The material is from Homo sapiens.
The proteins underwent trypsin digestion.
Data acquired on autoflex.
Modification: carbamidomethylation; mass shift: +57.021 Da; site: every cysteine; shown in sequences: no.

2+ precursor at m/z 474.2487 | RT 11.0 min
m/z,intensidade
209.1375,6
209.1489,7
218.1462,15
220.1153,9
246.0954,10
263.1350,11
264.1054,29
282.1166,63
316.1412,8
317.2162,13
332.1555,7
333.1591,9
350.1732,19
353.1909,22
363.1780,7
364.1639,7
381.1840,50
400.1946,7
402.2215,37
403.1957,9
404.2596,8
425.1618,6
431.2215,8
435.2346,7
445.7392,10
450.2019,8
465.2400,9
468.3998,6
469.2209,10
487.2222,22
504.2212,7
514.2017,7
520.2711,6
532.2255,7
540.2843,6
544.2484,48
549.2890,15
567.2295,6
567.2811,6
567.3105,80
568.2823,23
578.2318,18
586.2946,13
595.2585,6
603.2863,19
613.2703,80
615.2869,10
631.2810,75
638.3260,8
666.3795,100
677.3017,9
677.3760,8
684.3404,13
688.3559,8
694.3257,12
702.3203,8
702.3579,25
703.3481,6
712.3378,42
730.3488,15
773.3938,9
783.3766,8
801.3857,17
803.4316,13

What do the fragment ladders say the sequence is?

The precursor appears at m/z 474.2487 with charge 2+; its neutral mass is 946.483 Da.

y series, C-terminal residue first, counted from water plus a proton (19.018):
y2 218.1462: +199.1284 = tentatively A + K, order unknown
y3 317.2162: +99.0700 = V
y5 567.3105: +250.0943 = tentatively S + Y, order unknown
y6 666.3795: +99.0690 = V
y7 803.4316: +137.0521 = H
Last y ion to whole peptide (MH+): 144.06 = tentatively G + S, order unknown

b ions: N-terminus first, starting mass one proton (1.007):
b ion 282.1166: +281.1093 = a gap that this step does not resolve
b ion 381.1840: +99.0674 = V
b ion 544.2484: +163.0644 = Y
b ion 631.2810: +87.0326 = S
b ion 730.3488: +99.0678 = V
b ion 801.3857: +71.0369 = A
Subtract the last b ion from the whole peptide (MH+, less water): 128.09 = K

Combined: <144.06>HVYSVAK. These steps give only the mass of each gap.

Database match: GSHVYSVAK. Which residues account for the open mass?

144.06 = GS (calculated 144.053)
Total: 946.487 Da calculated, 946.483 Da from the precursor.

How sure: firm, 99%
Labelled peaks:
218.1462	y2
263.1350	internal VY
264.1054	b3-H2O
282.1166	b3
316.1412	b6^2+
317.2162	y3
353.1909	a4
363.1780	b4-H2O
381.1840	b4
400.1946	internal HVY
402.2215	y7^2+
445.7392	y8^2+
465.2400	parent-H2O^2+
544.2484	b5
567.3105	y5
603.2863	a6
613.2703	b6-H2O
631.2810	b6
666.3795	y6
712.3378	b7-H2O
730.3488	b7
773.3938	a8
783.3766	b8-H2O
801.3857	b8
803.4316	y7